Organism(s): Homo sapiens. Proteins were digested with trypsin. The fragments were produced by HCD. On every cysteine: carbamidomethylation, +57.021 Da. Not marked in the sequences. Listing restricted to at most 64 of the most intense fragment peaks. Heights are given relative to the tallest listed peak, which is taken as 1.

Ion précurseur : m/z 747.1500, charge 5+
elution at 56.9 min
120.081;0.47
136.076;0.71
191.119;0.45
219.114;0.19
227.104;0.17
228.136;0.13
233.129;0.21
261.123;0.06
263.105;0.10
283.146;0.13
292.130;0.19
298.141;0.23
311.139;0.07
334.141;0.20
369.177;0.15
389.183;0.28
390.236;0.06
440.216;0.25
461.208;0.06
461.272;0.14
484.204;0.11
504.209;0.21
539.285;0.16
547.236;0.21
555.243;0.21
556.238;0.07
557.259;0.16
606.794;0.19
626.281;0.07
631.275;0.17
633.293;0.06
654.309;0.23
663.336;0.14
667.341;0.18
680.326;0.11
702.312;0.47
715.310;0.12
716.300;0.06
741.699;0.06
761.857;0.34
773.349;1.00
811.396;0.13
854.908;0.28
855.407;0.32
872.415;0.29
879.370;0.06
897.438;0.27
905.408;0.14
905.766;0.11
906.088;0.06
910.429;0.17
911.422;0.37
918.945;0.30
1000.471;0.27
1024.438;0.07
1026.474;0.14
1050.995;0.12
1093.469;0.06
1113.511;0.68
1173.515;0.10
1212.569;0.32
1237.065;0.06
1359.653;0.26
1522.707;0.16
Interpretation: AFDPEAAAVQPYQDQTYQSVYFVSESFSDAKDK (confident, 99%)
Calculated monoisotopic mass: 3730.6951 Da; Explained intensity: 84%; Neutral mass: 3730.714 Da
Identified fragments: immonium F (120.08); immonium Y (136.08); a2 (191.12); b2 (219.11); int PE (227.10); int VQ (228.14); int PY-CO (233.13); int PY (261.12); int FD (263.11); int YF-CO (283.15); int YQ (292.13); int PEA (298.14); int YF (311.14); b3 (334.14); int PEAA (369.18); int QPY (389.18); y3 (390.24); y8-H2O(2+) (440.22); y4 (461.27); int PYQD (504.21); int PEAAAV (539.29); y10(2+) (557.26); y11(2+) (606.79); b6 (631.28); y6 (663.34); y12(2+) (680.33); b7 (702.31); y13(2+) (761.86); b8 (773.35); y14(2+) (811.40); y15(2+) (854.91); y15(2+) iso1 (855.41); b9 (872.42); y8 (897.44); y16-NH3(2+) (910.43); y23(3+) (911.42); y16(2+) (918.95); b10 (1000.47); y9 (1026.47); y18(2+) (1051.00); y10 (1113.51); y11 (1212.57); y12 (1359.65); y13 (1522.71)